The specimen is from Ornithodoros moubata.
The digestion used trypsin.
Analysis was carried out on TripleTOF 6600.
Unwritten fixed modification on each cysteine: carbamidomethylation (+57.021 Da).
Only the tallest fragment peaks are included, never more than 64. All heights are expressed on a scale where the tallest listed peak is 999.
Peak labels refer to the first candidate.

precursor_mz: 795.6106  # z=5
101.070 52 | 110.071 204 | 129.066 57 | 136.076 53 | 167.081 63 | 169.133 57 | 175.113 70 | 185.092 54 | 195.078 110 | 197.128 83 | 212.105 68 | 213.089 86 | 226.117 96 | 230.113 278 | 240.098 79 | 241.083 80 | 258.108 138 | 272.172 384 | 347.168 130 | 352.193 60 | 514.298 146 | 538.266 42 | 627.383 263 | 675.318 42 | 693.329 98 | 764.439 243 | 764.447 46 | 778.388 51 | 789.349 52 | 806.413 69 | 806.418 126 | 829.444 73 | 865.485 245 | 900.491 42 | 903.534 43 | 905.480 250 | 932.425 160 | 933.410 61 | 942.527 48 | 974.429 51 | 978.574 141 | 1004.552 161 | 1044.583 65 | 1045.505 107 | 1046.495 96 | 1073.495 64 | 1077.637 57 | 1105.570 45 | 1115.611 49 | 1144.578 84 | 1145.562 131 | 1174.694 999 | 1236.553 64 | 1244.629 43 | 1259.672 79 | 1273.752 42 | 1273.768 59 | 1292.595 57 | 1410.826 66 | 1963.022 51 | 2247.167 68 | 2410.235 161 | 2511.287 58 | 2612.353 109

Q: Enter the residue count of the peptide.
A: Residue count: 34.

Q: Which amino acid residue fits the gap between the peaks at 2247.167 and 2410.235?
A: The gap comes to 163.068. The residue that fits is tyrosine (Y), residue mass 163.063.

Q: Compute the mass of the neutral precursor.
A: 3973.017 Da; that is (m/z − 1.00728) times 5.

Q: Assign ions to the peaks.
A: 272.172 [y(2)] | 514.298 [y(4)] | 627.383 [y(5)] | 764.439 [y(6)] | 865.485 [y(7)] | 978.574 [y(8)] | 1077.637 [y(9)] | 1174.694 [y(10)] | 1273.768 [y(11)] | 1410.826 [y(12)] | 900.491 [y(15) 2+] | 1963.022 [y(16)] | 2247.167 [y(19)] | 2410.235 [y(20)] | 2511.287 [y(21)] | 2612.353 [y(22)] | 258.108 [b(2)] | 240.098 [b(2)-H2O] | 241.083 [b(2)-NH3] | 932.425 [b(8)-H2O] | 933.410 [b(8)-NH3] | 1045.505 [b(9)-H2O] | 1046.495 [b(9)-NH3] | 1144.578 [b(10)-H2O] | 1145.562 [b(10)-NH3] | 1244.629 [b(11)-NH3] | 101.070 [a(1)] | 230.113 [a(2)] | 169.133 [VP-CO internal] | 197.128 [VP internal] | 226.117 [PQ internal] | 693.329 [PQQTTH internal] | 110.071 [imm. H] | 136.076 [imm. Y]

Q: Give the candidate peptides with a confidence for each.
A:
1. QEPQQTTHLVVTTTYGQVYHHDHVPVITHLLEPR: very strong, 99%